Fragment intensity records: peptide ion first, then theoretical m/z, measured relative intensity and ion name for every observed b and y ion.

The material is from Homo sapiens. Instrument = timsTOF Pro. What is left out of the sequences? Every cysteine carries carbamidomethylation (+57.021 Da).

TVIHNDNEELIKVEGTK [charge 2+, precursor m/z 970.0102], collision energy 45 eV
774.472 49.5 (y7), 887.556 9.7 (y8), 1016.599 72.8 (y9), 1052.464 100.0 (b9), 1145.641 56.3 (y10), 1165.548 41.7 (b10)

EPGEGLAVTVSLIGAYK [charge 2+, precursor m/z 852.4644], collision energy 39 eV
413.167 100.0 (b4), 438.235 49.2 (y4), 751.435 34.2 (y7), 850.503 72.5 (y8), 854.425 60.0 (b9), 951.551 66.7 (y9), 953.494 47.5 (b10), 1040.526 35.8 (b11),
1050.619 48.3 (y10), 1121.656 41.7 (y11)

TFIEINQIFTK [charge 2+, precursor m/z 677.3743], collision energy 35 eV
248.160 31.9 (y2), 249.123 27.7 (b2), 362.207 43.8 (b3), 395.229 32.8 (y3), 491.250 27.5 (b4), 508.313 25.3 (y4), 604.334 22.1 (b5), 636.372 22.6 (y5),
718.377 7.1 (b6), 750.414 73.7 (y6), 846.436 19.7 (b7), 863.499 59.9 (y7), 959.520 27.7 (b8), 992.541 100.0 (y8), 1105.625 52.1 (y9), 1106.588 32.1 (b9)

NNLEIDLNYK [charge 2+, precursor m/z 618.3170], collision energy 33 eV
424.219 100.0 (y3), 471.220 89.4 (b4), 537.303 92.5 (y4), 652.330 78.7 (y5), 765.414 94.7 (y6), 894.457 72.4 (y7), 1007.541 47.9 (y8)

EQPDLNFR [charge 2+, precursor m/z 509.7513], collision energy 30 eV
322.187 74.9 (y2), 436.230 45.0 (y3), 549.314 23.2 (y4), 583.272 28.8 (b5), 664.341 21.9 (y5), 761.394 100.0 (y6), 889.453 29.5 (y7)

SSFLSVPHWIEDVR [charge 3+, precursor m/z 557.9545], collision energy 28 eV
274.187 76.6 (y2), 389.214 35.1 (y3), 435.224 28.2 (b4), 526.270 83.0 (y8(2+)), 619.320 100.0 (y10(2+)), 621.324 30.9 (b6), 631.341 37.2 (y5), 675.862 62.3 (y11(2+)),
749.396 47.9 (y12(2+)), 817.420 70.2 (y6), 1051.532 56.4 (y8)

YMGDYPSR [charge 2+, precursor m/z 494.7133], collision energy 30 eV
359.204 99.0 (y3), 522.267 26.0 (y4), 637.294 29.7 (y5), 694.315 100.0 (y6), 825.356 53.1 (y7)

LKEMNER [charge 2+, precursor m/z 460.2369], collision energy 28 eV
304.162 75.8 (y2), 418.204 57.8 (y3), 549.245 52.3 (y4), 678.288 94.5 (y5), 806.383 100.0 (y6)

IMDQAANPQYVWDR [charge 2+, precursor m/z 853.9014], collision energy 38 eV
290.146 76.7 (y2), 476.225 81.5 (y3), 575.294 90.3 (y4), 963.468 10.7 (y7), 969.446 9.7 (b9), 1077.511 53.4 (y8), 1219.585 100.0 (y10)

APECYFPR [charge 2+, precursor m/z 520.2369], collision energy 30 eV
272.172 8.6 (y2), 298.140 7.4 (b3), 419.240 33.3 (y3), 458.170 11.2 (b4), 582.303 28.8 (y4), 621.234 6.1 (b5), 742.334 63.0 (y5), 768.302 6.7 (b6),
871.377 100.0 (y6), 968.429 20.3 (y7)

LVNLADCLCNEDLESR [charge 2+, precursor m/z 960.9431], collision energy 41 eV
327.203 70.8 (b3), 391.194 78.8 (y3), 440.287 91.2 (b4), 504.278 80.5 (y4), 511.324 69.0 (b5), 619.305 62.0 (y5), 626.351 26.5 (b6), 748.347 27.4 (y6),
786.381 95.6 (b7), 862.390 46.0 (y7), 1022.421 100.0 (y8), 1059.496 54.9 (b9), 1295.536 46.0 (y10), 1410.562 59.3 (y11), 1481.599 32.7 (y12)